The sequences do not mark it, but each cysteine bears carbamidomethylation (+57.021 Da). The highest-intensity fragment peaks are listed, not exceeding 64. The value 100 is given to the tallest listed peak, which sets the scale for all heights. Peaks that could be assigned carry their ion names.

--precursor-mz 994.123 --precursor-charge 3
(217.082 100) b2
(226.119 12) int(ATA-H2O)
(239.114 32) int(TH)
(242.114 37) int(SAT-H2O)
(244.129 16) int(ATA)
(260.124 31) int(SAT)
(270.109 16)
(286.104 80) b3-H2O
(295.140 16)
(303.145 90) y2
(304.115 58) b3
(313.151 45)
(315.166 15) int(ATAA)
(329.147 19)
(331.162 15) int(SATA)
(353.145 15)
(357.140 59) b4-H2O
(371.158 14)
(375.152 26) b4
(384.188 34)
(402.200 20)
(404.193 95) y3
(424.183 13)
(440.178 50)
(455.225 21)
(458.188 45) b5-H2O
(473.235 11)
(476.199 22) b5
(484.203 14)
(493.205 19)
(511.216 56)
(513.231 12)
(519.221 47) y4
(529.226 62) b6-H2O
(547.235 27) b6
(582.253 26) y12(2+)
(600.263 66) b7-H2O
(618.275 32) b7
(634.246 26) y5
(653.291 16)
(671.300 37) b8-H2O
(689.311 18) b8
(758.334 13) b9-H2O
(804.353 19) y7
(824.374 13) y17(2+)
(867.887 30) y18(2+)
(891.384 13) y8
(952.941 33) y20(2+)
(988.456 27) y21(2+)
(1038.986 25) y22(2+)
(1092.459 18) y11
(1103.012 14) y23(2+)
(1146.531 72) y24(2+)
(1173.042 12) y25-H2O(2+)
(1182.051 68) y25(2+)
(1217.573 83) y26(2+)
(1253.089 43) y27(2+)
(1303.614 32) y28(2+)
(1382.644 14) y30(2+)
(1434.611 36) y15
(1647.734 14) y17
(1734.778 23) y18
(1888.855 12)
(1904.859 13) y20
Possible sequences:
- SESATAAASQTAGISGRPSSAGGSSGLDDTHF 99%
Modified residues: none
Calculated monoisotopic mass: 2979.3442 Da
Share of listed intensity explained: 81%
Bonds covered: 22 of 31
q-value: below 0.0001
Protein match: Uncharacterized protein (LtaPh_1507700, A0A640KDV4)
Protein positions: 624-655
Observed mass: 2979.347 Da
Residues the ladder does not order: S1-E2, G13-I14, G16-R17, P18-S20, G22-S24, G26-L27, H31-F32

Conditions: Organisms in this study: Leishmania tarentolae and Trypanosoma cruzi cruzi. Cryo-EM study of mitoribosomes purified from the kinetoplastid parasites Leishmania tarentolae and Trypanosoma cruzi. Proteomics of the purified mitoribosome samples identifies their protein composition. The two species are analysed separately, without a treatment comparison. The peptides result from digestion with trypsin. Fragmentation was carried out by HCD, with Q Exactive as the instrument.